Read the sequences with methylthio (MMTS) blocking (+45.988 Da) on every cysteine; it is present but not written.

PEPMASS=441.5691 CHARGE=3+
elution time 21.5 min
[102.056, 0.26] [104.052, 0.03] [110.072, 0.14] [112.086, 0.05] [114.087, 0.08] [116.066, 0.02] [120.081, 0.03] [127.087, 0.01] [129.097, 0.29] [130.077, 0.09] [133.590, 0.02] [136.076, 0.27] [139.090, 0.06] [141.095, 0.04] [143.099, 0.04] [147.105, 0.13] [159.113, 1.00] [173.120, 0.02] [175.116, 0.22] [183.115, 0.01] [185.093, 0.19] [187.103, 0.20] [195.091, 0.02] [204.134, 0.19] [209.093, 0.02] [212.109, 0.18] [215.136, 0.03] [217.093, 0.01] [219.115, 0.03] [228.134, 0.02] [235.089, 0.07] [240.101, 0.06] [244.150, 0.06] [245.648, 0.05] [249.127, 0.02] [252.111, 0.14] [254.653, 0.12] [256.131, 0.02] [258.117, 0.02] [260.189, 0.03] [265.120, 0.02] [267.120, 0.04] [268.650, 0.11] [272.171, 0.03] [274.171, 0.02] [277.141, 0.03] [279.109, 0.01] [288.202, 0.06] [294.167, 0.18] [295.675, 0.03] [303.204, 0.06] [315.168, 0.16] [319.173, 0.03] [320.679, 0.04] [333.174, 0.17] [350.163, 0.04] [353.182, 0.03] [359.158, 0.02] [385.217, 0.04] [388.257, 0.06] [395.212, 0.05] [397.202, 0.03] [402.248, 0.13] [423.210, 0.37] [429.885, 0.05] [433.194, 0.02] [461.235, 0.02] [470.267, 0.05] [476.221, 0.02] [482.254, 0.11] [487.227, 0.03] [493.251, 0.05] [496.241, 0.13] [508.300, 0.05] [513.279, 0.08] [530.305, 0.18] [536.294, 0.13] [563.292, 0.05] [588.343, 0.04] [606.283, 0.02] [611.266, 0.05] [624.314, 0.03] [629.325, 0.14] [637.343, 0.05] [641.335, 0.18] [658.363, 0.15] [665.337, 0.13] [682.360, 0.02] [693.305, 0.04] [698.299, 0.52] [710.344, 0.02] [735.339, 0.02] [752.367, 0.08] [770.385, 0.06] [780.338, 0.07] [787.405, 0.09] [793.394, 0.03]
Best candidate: RHELEQQNIR (99%)
Calculated monoisotopic mass: 1321.6851 Da | Precursor mass error: +0.3 ppm | From protein: Serine/threonine-protein kinase TAO3 (TAOK3, Q9I9E0) | Position in protein: 623-632 | Observed mass: 1321.685 Da | Order not fixed by the main ion series: R1-H2
What each peak is: 102.056 immonium E, 110.072 immonium H, 112.086 immonium R-NH3, 175.116 y1, 212.109 b3++, 268.650 b4++, 277.141 b2-NH3, 288.202 y2, 294.167 b2, 333.174 b5++, 385.217 y3-NH3, 395.212 a3, 397.202 b6++, 402.248 y3, 423.210 b3, 461.235 b7++, 508.300 a4, 513.279 y4-NH3, 530.305 y4, 536.294 b4, 637.343 a5, 641.335 y5-NH3, 658.363 y5, 665.337 b5, 770.385 y6-NH3, 787.405 y6, 793.394 b6

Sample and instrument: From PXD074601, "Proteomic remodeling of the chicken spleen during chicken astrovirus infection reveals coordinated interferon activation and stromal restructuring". Sample origin: Gallus gallus. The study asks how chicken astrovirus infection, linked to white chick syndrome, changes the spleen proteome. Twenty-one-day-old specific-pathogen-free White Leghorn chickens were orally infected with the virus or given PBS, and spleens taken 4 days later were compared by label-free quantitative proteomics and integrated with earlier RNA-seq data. Experimental condition: strain: specific-pathogen-free White Leghorn; material: spleen; time: 4 days post-infection. enzyme=trypsin. The mass spectrometer used for acquisition was Q Exactive.